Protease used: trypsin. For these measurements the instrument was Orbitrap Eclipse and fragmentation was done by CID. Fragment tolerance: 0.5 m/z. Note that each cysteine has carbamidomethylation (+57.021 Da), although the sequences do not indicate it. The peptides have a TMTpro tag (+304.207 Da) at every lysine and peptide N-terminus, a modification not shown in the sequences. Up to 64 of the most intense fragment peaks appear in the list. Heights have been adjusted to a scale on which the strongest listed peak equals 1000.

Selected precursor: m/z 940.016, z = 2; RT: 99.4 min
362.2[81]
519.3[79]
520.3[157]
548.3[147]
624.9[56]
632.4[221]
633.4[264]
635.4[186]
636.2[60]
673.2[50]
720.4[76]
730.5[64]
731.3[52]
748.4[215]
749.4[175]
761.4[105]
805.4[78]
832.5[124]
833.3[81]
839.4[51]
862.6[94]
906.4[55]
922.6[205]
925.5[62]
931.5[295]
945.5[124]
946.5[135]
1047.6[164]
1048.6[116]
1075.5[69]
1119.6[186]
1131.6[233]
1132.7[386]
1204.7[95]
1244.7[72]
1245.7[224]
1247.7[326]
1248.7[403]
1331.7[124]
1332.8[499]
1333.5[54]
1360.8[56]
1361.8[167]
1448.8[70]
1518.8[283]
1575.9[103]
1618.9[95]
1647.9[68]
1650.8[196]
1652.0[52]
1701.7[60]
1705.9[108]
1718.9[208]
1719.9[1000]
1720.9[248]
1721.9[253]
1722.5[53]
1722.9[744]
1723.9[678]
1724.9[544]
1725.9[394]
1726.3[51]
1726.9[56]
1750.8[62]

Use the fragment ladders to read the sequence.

Neutral mass 1878.017 Da (precursor m/z 940.016, 2+).

y series, read from the C-terminus, beginning at water plus a proton (19.018):
y(n) 519.3: +500.3 = a gap (residues unknown)
y(n) 632.4: +113.1 = L/I
y(n) 761.4: +129.0 = E
y(n) 832.5: +71.1 = A
y(n) 945.5: +113.0 = L/I
y(n) 1131.6: +186.1 = a gap that could be W, or A + D, or E + G, or S + V
y(n) 1244.7: +113.1 = L/I
y(n) 1331.7: +87.0 = S
Remainder from the last y ion to MH+: 547.3 = a gap that could be D + Q, or E + N, or G + W, or R + S, after taking off the terminal +304.21

b ladder (N-terminus first), start = proton (1.007):
b1 362.2: +361.2 = G with the terminal +304.21
b2 548.3: +186.1 = W
b3 635.4: +87.1 = S
b4 748.4: +113.0 = L/I
b5 805.4: +57.0 = G
b7 1047.6: +242.2 = a gap that could be E + L/I, or N + Q
b9 1247.7: +200.1 = a gap that could be A + E, or L/I + S, or T + V
b10 1360.8: +113.1 = L/I
Between the last b ion and the whole peptide (MH+ - H2O): 500.2 = a gap (residues unknown)

The complement of y 945.5 lies 129.1 from b 805.4: E

These steps get as far as GWSLGELAEL<gap 500.3>, leaving the gaps open. L is written for L/I.

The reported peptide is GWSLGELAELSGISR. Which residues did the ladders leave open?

The gap of 500.3 is SGISR, calculated 500.271.
Peptide mass: 1878.017 Da (calculated).

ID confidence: very high
Annotation: 362.2 -> b(1); 519.3 -> y(5); 520.3 -> a(2); 548.3 -> b(2); 632.4 -> y(6); 635.4 -> b(3); 720.4 -> a(4); 730.5 -> b(4)-H2O; 748.4 -> b(4); 761.4 -> y(7); 805.4 -> b(5); 832.5 -> y(8); 833.3 -> y(8) iso1; 945.5 -> y(9); 1047.6 -> b(7); 1048.6 -> b(7) iso1; 1131.6 -> y(11); 1244.7 -> y(12); 1247.7 -> b(9); 1331.7 -> y(13); 1332.8 -> a(10); 1360.8 -> b(10)